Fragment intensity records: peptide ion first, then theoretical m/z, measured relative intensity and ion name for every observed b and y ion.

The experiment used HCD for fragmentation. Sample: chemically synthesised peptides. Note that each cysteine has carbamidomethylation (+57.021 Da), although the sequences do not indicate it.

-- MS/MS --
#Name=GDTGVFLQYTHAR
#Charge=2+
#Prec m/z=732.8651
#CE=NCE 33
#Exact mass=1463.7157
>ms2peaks
173.056  5 = b2
175.119  27 = y1
246.156  8 = y2
274.103  6 = b3
331.125  14 = b4
383.215  8 = y3
430.193  10 = b5
444.738  3 = y7++
484.263  15 = y4
518.272  6 = y8++
577.262  3 = b6
596.317  2 = y10++
646.841  3 = y11++
647.326  33 = y5
690.346  5 = b7
775.385  50 = y6
888.469  52 = y7
1035.537  100 = y8
1134.605  9 = y9
1191.627  13 = y10
1292.675  2 = y11

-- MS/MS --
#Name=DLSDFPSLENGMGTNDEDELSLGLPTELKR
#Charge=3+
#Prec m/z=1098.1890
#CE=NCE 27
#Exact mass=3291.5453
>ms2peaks
175.119  17 = y1
229.118  37 = b2
316.150  13 = b3
431.177  43 = b4
557.335  7 = y10++
578.246  47 = b5
678.398  10 = y12++
743.441  63 = y6
913.547  30 = y8
994.003  17 = y18++
1004.457  10 = b9
1026.631  10 = y9
1059.523  10 = y19++
1088.034  13 = y20++
1113.663  17 = y10
1145.055  23 = y21++
1209.576  30 = y22++
1266.118  10 = y23++
1309.634  10 = y24++
1355.789  10 = y12
1358.161  100 = y25++
1599.859  10 = y14

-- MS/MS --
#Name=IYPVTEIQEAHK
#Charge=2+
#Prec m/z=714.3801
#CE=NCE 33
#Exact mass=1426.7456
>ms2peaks
147.113  24 = y1
277.155  19 = b2
284.172  13 = y2
355.209  10 = y3
478.246  6 = y8++
484.251  8 = y4
576.306  64 = y10++
612.310  10 = y5
657.838  9 = y11++
725.394  21 = y6
854.437  21 = y7
955.484  100 = y8
1054.553  27 = y9
1073.551  11 = b9
1151.605  65 = y10

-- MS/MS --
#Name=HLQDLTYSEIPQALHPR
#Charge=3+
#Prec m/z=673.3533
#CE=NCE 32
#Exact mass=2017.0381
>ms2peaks
175.119  6 = y1
205.119  1 = y3++
251.150  6 = b2
272.172  12 = y2
304.164  1 = b5++
354.687  4 = b6++
379.209  2 = b3
409.231  7 = y3
409.735  37 = y7++
466.277  1 = y8++
479.735  2 = b8++
494.236  6 = b4
522.315  7 = y4
544.256  1 = b9++
593.352  16 = y5
607.320  12 = b5
708.367  15 = b6
721.410  12 = y6
818.463  100 = y7
871.431  10 = b7
931.547  4 = y8
958.463  5 = b8
1087.505  21 = b9
1200.589  7 = b10

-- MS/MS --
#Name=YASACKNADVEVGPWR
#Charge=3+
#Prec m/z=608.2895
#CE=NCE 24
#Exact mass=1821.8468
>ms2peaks
175.119  5 = y1
229.629  6 = y3++
235.108  45 = b2
258.140  8 = y4++
307.674  9 = y5++
322.140  8 = b3
361.198  3 = y2
372.195  3 = y6++
421.730  3 = y7++
433.695  3 = b8++
458.251  29 = y3
491.208  26 = b9++
515.273  97 = y4
540.743  14 = b10++
553.208  3 = b5
605.264  38 = b11++
614.341  67 = y5
635.831  5 = y11++
654.798  8 = b12++
683.309  3 = b13++
715.846  15 = y12++
743.383  50 = y6
751.364  11 = y13++
794.880  100 = y14++
830.399  23 = y15++
842.452  12 = y7
866.383  3 = b8
957.479  5 = y8
981.409  23 = b9
1028.516  2 = y9
1080.478  9 = b10
1142.559  3 = y10
1209.521  11 = b11

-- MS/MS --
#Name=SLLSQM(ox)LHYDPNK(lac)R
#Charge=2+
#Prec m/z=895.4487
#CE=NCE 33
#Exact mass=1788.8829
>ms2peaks
175.119  10 = y1
201.123  20 = b2
314.207  7 = b3
375.235  2 = y2
401.239  2 = b4
489.278  1 = y3
501.244  5 = y7++
529.298  2 = b5
557.786  1 = y8++
586.331  100 = y4
676.333  2 = b6
701.358  11 = y5
738.849  5 = y11++
789.417  4 = b7
795.391  2 = y12++
864.421  23 = y6
926.476  3 = b8
1001.480  25 = y7
1089.540  1 = b9
1114.564  10 = y8
1204.567  6 = b10
1261.599  3 = y9
1476.690  2 = y11

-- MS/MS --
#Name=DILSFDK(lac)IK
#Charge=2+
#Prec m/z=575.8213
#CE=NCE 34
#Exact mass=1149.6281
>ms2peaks
147.113  11 = y1
229.118  58 = b2
260.197  10 = y2
342.202  4 = b3
429.234  7 = b4
460.313  17 = y3
575.340  24 = y4
576.303  56 = b5
722.408  34 = y5
809.440  100 = y6
922.524  68 = y7

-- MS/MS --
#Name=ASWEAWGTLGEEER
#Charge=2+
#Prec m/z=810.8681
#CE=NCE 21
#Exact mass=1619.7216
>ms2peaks
175.119  2 = y1
304.162  5 = y2
345.156  4 = b3
433.204  7 = y3
474.198  21 = b4
545.235  36 = b5
562.247  9 = y4
619.268  41 = y5
638.794  2 = y11++
731.315  33 = b6
731.833  23 = y12++
732.352  35 = y6
775.350  3 = y13++
788.336  7 = b7
833.400  21 = y7
889.384  7 = b8
890.421  100 = y8
1002.468  9 = b9
1059.489  4 = b10
1076.501  64 = y9
1147.538  35 = y10
1188.532  3 = b11
1276.580  12 = y11